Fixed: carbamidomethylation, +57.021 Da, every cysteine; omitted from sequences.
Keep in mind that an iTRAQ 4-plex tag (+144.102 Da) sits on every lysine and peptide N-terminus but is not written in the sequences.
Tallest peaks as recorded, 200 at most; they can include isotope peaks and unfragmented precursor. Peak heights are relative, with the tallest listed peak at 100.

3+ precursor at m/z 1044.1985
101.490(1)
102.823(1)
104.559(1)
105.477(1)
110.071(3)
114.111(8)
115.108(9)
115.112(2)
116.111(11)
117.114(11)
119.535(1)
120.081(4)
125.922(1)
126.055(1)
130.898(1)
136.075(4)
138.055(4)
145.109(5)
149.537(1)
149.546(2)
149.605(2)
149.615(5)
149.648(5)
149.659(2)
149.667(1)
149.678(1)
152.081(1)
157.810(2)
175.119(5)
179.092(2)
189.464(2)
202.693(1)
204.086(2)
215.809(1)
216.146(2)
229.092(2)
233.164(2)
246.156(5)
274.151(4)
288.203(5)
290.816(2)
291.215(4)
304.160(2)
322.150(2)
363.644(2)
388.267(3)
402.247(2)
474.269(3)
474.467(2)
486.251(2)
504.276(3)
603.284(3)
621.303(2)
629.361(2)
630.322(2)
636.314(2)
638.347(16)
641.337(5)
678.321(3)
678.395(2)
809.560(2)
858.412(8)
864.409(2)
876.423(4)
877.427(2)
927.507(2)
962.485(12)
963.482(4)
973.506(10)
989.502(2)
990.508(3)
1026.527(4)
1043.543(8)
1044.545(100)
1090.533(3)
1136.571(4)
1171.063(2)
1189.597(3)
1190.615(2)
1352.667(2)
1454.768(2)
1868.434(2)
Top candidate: EPYSGPTLFLLGGNSTYVQPSHHSEIR - 99%
Modified residues: only the fixed ones | Molecular formula: C138[13C]3H212N37[15N]O43 | Theoretical neutral mass: 3129.5641 Da | Share of listed intensity explained: 38% | Bonds covered: 14 of 26 | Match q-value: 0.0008 | From protein: sn-1-specific diacylglycerol lipase ABHD11 (Abhd11, Q8K4F5) | Species: Mus musculus | Order not shown by the fragments: P2-S4, P6-T7, L10-T16, P20-H22, S24-E25
Assignments: 175.119 [y1] | 288.203 [y2] | 504.276 [y4] | 641.337 [y5] | 962.485 [y8] | 1090.533 [y9] | 1189.597 [y10] | 1352.667 [y11] | 274.151 [b1] | 621.303 [b4] | 678.321 [b5] | 876.423 [b7] | 989.502 [b8] | 1136.571 [b9] | 603.284 [b4-H2O] | 858.412 [b7-H2O] | 246.156 [a1] | 229.092 [internal GGN] | 322.150 [internal PSH] | 110.071 [immonium H] | 120.081 [immonium F] | 136.075 [immonium Y] | 145.109 [cleaved tag] | 114.111 [reporter ion] | 115.108 [reporter ion] | 115.112 [reporter ion] | 116.111 [reporter ion] | 117.114 [reporter ion] | 877.427 [b7 isotope] | 963.482 [y8 isotope]

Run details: Organism: Mus musculus. Experimental condition: material: sperm; itraq mix: Cmtm4 knockout and wild type. Cleaved with trypsin. For these measurements the instrument was Q Exactive.